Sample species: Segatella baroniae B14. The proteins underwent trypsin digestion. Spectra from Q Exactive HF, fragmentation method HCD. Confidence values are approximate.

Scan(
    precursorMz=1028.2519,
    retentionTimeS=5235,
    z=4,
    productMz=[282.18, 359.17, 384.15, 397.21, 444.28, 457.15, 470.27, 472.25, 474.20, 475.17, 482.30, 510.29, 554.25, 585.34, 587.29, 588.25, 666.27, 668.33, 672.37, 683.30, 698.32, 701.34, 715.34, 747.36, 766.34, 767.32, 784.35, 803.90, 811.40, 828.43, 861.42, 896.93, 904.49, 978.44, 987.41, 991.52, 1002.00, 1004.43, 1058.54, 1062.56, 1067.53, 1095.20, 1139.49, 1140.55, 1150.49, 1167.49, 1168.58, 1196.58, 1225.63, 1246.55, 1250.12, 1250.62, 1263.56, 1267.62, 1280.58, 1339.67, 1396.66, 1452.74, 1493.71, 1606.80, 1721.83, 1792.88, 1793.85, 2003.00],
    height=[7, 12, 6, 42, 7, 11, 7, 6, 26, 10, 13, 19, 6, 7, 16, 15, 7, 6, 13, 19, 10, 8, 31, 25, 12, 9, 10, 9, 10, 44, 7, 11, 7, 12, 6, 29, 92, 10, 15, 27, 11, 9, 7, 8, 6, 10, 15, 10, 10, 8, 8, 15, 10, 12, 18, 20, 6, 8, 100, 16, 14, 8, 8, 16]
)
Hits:
1) NMLDIQIPLDNNETYGYLPLADLPEAEYNAEKDVTK | 0.99
Mods: none
Chemical formula: C182H281N43O63S
Mass error: -1.0 ppm
Matched intensity: 63%
Bond coverage: 16 of 35
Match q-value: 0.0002
Taxon: Segatella baroniae
Neutral mass: 4108.978 Da
Annotation:
282.18 → PLA internal
359.17 → b(3)
384.15 → YGY internal
397.21 → PLAD internal
474.20 → b(4)
510.29 → PLADL internal
554.25 → PLDNN internal
587.29 → b(5)
668.33 → y(18)(3+)
683.30 → PLDNNE internal
698.32 → b(6)-17
715.34 → b(6)
747.36 → y(13)(2+)
803.90 → y(14)(2+)
811.40 → b(7)-17
828.43 → b(7)
861.42 → y(15)(2+)
896.93 → y(16)(2+)
1002.00 → y(18)(2+)
1058.54 → y(19)(2+)
1067.53 → y(9)
1168.58 → y(21)(2+)
1196.58 → y(10)
1250.12 → y(22)(2+)
1250.62 → b(11)-17
1396.66 → y(12)
1493.71 → y(13)
1606.80 → y(14)
1721.83 → y(15)
2003.00 → y(18)